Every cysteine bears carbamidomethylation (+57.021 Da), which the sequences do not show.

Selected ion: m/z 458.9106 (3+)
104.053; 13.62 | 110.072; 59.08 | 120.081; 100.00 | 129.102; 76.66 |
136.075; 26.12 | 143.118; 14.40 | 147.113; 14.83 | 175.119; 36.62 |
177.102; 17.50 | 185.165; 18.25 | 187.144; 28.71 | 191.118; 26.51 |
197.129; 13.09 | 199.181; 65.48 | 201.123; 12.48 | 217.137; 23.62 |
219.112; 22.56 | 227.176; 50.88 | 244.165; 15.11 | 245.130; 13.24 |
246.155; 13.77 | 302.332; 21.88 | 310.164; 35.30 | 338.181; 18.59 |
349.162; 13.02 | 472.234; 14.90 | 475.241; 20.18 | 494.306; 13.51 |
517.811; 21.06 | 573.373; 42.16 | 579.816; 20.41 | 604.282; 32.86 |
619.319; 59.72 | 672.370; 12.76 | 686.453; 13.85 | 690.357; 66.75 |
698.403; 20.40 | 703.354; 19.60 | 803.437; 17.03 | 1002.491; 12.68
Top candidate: KMLDALVEHYR, 99%
Modified residues: none
Bonds covered: 6 of 10
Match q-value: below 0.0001
Residues the ladder does not order: K1-L3, D4-L6
Fragment ions: 110.072 immonium H, 175.119 y1, 604.282 y4, 136.075 immonium Y, 475.241 y3, 703.354 y5, 338.181 y2, 104.053 immonium M, 672.370 b6, 1002.491 y8

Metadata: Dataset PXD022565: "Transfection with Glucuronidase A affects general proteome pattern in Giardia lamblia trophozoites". The sample comes from Giardia duodenalis assemblage B. Digested with trypsin. Instrument = Q Exactive HF; fragmentation = HCD.